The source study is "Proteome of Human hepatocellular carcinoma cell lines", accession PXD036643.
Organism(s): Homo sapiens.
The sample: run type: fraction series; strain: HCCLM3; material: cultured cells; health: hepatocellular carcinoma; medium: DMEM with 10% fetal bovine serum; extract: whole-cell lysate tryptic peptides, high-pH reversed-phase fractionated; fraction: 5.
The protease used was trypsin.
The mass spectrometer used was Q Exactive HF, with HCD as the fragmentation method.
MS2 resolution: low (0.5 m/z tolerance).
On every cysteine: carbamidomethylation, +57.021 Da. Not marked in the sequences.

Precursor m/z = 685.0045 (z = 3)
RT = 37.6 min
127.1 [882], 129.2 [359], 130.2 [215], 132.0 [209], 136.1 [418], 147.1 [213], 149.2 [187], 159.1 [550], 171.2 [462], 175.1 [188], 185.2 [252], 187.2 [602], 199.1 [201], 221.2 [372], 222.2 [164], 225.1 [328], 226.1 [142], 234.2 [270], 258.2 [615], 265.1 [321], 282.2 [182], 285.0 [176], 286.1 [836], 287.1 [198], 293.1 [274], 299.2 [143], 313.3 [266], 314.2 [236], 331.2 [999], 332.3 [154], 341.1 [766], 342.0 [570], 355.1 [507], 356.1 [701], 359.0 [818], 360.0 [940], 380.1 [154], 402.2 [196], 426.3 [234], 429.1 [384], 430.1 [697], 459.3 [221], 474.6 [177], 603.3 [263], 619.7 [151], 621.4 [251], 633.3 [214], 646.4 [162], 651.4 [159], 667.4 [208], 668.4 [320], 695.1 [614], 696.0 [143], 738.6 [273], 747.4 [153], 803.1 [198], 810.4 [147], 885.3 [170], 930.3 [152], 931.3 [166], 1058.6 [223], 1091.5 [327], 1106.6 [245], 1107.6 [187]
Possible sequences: {"VWYESPSLGSHSTYKPSK": 0.99}
Calculated monoisotopic mass: 2051.9953 Da
Backbone bonds with an ion: 13 of 17
Source protein: Putative ribosome-binding factor A, mitochondrial (RBFA, Q8N0V3)
Location: 56-73
Order not shown by the fragments: V1-W2, G9-S10, S12-Y14
Ions assigned:
127.1 [882] = ?, 129.2 [359] = y1-H2O, 130.2 [215] = ?, 132.0 [209] = ?, 136.1 [418] = imm(Y), 147.1 [213] = y1, 149.2 [187] = ?, 159.1 [550] = imm(W), 171.2 [462] = ?, 175.1 [188] = ?, 185.2 [252] = ?, 187.2 [602] = ?, 199.1 [201] = ?, 221.2 [372] = ?, 222.2 [164] = ?, 225.1 [328] = ?, 226.1 [142] = ?, 234.2 [270] = y2, 258.2 [615] = a2, 265.1 [321] = ?, 282.2 [182] = ?, 285.0 [176] = ?, 286.1 [836] = b2, 287.1 [198] = ?, 293.1 [274] = ?, 299.2 [143] = ?, 313.3 [266] = ?, 314.2 [236] = ?, 331.2 [999] = y3, 332.3 [154] = ?, 341.1 [766] = ?, 342.0 [570] = ?, 355.1 [507] = ?, 356.1 [701] = ?, 359.0 [818] = ?, 360.0 [940] = ?, 380.1 [154] = ?, 402.2 [196] = ?, 426.3 [234] = ?, 429.1 [384] = ?, 430.1 [697] = ?, 459.3 [221] = y4, 474.6 [177] = ?, 603.3 [263] = y11++, 619.7 [151] = ?, 621.4 [251] = ?, 633.3 [214] = ?, 646.4 [162] = y12++, 651.4 [159] = ?, 667.4 [208] = ?, 668.4 [320] = ?, 695.1 [614] = y13++, 696.0 [143] = ?, 738.6 [273] = y14++, 747.4 [153] = ?, 803.1 [198] = y15++, 810.4 [147] = y7, 885.3 [170] = ?, 930.3 [152] = ?, 931.3 [166] = ?, 1058.6 [223] = ?, 1091.5 [327] = y10, 1106.6 [245] = b10, 1107.6 [187] = b10 iso1